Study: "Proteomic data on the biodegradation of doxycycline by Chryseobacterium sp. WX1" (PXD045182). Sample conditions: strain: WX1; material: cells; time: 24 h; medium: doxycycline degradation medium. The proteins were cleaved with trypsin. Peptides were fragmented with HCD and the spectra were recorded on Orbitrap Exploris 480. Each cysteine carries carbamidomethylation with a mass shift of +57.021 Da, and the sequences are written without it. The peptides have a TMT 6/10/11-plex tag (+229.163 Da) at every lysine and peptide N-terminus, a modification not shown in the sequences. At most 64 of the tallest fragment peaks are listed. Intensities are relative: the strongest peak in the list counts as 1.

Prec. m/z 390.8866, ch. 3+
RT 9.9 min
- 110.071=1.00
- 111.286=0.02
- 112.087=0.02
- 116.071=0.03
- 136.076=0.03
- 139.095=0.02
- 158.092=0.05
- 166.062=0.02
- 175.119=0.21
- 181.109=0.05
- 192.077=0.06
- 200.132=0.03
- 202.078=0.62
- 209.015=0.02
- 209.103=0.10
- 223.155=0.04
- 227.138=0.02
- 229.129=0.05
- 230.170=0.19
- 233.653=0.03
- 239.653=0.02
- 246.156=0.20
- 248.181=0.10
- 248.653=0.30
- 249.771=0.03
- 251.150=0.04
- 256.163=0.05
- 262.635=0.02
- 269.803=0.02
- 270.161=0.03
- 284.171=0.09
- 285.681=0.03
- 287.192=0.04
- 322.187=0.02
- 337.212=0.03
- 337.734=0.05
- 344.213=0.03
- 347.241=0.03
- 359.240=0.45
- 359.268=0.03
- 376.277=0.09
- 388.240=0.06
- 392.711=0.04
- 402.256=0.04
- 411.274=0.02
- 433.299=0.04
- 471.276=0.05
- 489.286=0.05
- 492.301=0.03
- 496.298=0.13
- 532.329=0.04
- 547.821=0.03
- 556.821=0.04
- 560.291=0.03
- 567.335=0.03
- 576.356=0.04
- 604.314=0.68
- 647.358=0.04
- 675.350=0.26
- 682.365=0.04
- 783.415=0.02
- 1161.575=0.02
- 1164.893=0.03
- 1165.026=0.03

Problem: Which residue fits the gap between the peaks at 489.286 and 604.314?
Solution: A residue mass of 115.027, that of aspartate (D), matches the observed gap of 115.028.

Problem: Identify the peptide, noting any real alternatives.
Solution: GTTDAHIAR
Match probability: 99%
Other possibilities: none close

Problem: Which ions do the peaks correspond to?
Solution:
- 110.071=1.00 [imm H]
- 111.286=0.02 [?]
- 112.087=0.02 [imm R-17]
- 116.071=0.03 [?]
- 136.076=0.03 [?]
- 139.095=0.02 [?]
- 158.092=0.05 [y1-17]
- 166.062=0.02 [?]
- 175.119=0.21 [y1]
- 181.109=0.05 [int(AH-28)]
- 192.077=0.06 [?]
- 200.132=0.03 [?]
- 202.078=0.62 [?]
- 209.015=0.02 [?]
- 209.103=0.10 [int(AH)]
- 223.155=0.04 [int(HI-28)]
- 227.138=0.02 [?]
- 229.129=0.05 [y2-17]
- 230.170=0.19 [intact tag]
- 233.653=0.03 [?]
- 239.653=0.02 [?]
- 246.156=0.20 [y2]
- 248.181=0.10 [?]
- 248.653=0.30 [y4^2]
- 249.771=0.03 [?]
- 251.150=0.04 [int(HI)]
- 256.163=0.05 [?]
- 262.635=0.02 [?]
- 269.803=0.02 [?]
- 270.161=0.03 [?]
- 284.171=0.09 [y5^2]
- 285.681=0.03 [?]
- 287.192=0.04 [b1]
- 322.187=0.02 [int(AHI)]
- 337.212=0.03 [?]
- 337.734=0.05 [?]
- 344.213=0.03 [?]
- 347.241=0.03 [?]
- 359.240=0.45 [y3]
- 359.268=0.03 [?]
- 376.277=0.09 [?]
- 388.240=0.06 [b2]
- 392.711=0.04 [?]
- 402.256=0.04 [?]
- 411.274=0.02 [?]
- 433.299=0.04 [?]
- 471.276=0.05 [b3-18]
- 489.286=0.05 [b3]
- 492.301=0.03 [?]
- 496.298=0.13 [y4]
- 532.329=0.04 [?]
- 547.821=0.03 [?]
- 556.821=0.04 [?]
- 560.291=0.03 [?]
- 567.335=0.03 [y5]
- 576.356=0.04 [?]
- 604.314=0.68 [b4]
- 647.358=0.04 [a5]
- 675.350=0.26 [b5]
- 682.365=0.04 [y6]
- 783.415=0.02 [y7]
- 1161.575=0.02 [?]
- 1164.893=0.03 [?]
- 1165.026=0.03 [?]

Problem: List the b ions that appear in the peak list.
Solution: b1, b2, b3, b4 and b5.

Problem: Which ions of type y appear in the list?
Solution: y1, y2, y3, y4, y5, y6 and y7.